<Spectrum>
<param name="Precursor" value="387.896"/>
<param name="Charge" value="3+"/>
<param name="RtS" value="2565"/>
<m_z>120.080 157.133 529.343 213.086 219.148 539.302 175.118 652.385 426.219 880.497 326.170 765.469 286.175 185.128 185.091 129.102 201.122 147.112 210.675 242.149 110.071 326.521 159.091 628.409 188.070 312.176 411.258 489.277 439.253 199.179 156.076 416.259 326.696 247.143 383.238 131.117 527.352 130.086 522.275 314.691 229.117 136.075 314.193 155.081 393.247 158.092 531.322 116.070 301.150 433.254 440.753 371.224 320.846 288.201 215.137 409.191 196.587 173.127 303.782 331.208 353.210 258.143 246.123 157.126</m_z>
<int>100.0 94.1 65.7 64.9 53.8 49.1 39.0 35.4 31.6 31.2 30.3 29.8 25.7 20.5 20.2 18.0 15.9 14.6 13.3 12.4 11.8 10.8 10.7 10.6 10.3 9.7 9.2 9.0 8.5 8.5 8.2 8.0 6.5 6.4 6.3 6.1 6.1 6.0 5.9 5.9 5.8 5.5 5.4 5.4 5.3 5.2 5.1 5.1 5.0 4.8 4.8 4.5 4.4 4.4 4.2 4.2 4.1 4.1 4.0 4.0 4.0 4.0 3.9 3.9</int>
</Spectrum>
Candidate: ALPDLIINHR
Est. probability: 0.99
Other contenders: none
Elemental formula: C52H88N16O14 | Explained intensity: 43% | Cleavages seen: 8 of 9 | Protein match: Pancreatic secretory granule membrane major glycoprotein GP2-like (LOC116300795, A0A6P8IFQ9) | Order taken from the database: A1-L2
Ion assignments: 157.133 [a2], 539.302 [y4], 175.118 [y1], 652.385 [y5], 426.219 [y3], 880.497 [y7], 326.170 [int. LPD], 765.469 [y6], 185.128 [b2], 110.071 [Imm-H], 326.521 [y8+++], 312.176 [y2], 489.277 [y8++], 439.253 [int. LPDL], 326.696 [y5++], 383.238 [y6++], 522.275 [y4-NH3], 158.092 [y1-NH3], 440.753 [y7++], 409.191 [y3-NH3]

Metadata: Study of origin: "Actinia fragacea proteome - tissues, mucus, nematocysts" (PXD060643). Source organism: Actinia fragacea. Recorded for this sample: extract: SDT buffer protein extract, trypsin digest. Digestion enzyme: trypsin. Instrument: Q Exactive HF; fragmentation: HCD.